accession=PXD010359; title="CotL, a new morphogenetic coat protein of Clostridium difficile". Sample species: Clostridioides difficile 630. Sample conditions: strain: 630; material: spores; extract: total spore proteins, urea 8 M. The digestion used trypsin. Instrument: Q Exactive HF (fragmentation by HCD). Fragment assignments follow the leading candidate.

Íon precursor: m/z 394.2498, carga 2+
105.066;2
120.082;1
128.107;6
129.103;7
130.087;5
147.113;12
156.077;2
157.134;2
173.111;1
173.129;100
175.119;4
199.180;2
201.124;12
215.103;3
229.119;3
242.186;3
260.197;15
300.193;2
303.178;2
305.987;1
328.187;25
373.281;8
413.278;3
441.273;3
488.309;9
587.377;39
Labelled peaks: 129.103 -> y1-18; 130.087 -> y1-17; 147.113 -> y1; 173.129 -> a2; 201.124 -> b2; 215.103 -> internal-VD; 229.119 -> internal-DI; 242.186 -> y2-18; 260.197 -> y2; 300.193 -> b3; 328.187 -> internal-IVD; 373.281 -> y3; 441.273 -> internal-IVDI; 488.309 -> y4; 587.377 -> y5
Peptide: SIVDIIK
Probability correct: 95%
Mods: none | Formula: C36H66N8O11 | Monoisotopic mass: 786.4851 Da | Matched intensity: 90% | Cleavages seen: 5 of 6 | Residues the ladder does not order: S1-I2